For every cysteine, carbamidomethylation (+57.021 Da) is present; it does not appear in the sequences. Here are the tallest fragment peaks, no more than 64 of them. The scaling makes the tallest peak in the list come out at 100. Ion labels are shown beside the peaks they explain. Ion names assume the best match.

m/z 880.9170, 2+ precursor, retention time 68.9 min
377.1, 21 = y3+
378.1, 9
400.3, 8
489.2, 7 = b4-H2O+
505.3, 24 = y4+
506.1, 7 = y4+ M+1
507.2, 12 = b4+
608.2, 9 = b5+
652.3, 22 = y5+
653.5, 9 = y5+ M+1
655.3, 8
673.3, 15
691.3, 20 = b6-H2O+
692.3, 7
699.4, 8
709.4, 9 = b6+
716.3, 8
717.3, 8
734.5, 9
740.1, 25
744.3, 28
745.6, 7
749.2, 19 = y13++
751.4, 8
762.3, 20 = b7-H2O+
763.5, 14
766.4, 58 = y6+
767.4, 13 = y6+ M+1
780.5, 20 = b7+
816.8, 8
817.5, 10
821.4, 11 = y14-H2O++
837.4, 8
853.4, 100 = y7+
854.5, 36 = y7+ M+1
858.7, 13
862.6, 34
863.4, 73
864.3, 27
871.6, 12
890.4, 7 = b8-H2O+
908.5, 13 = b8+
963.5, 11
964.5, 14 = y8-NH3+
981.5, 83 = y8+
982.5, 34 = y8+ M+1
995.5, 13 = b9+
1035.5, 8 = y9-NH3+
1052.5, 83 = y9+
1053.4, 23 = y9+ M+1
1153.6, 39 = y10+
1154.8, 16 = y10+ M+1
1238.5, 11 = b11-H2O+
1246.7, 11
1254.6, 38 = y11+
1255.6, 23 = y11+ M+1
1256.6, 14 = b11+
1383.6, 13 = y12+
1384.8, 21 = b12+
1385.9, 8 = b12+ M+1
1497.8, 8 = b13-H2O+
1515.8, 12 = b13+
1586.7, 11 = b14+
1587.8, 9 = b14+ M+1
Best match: TYLETTAQSNFQMAR, confident
Chemical formula: C75H117N21O26S
Bonds covered: 13 of 14
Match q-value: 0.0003
Protein match: Oligopeptide transport system substrate-binding protein (HNR31_002944, A0A7V9Z8X6)
Organism: Thermaerobacillus caldiproteolyticus
Observed mass: 1759.819 Da

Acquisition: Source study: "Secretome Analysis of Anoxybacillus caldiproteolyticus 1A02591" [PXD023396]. organism=Thermaerobacillus caldiproteolyticus. The sample: strain: 1A02591; material: culture supernatant (secretome); medium: casein medium (0.3% casein, 0.2% yeast extract, artificial seawater, pH 7.5); time: 12 h growth at 55°C; extract: TCA/acetone precipitated proteins, trypsin digest; genome: JAEILW000000000. The digest was prepared with trypsin. Mass spectrometer LTQ Orbitrap Elite, fragmentation CID. Expect fragment mass errors of up to 0.5 m/z.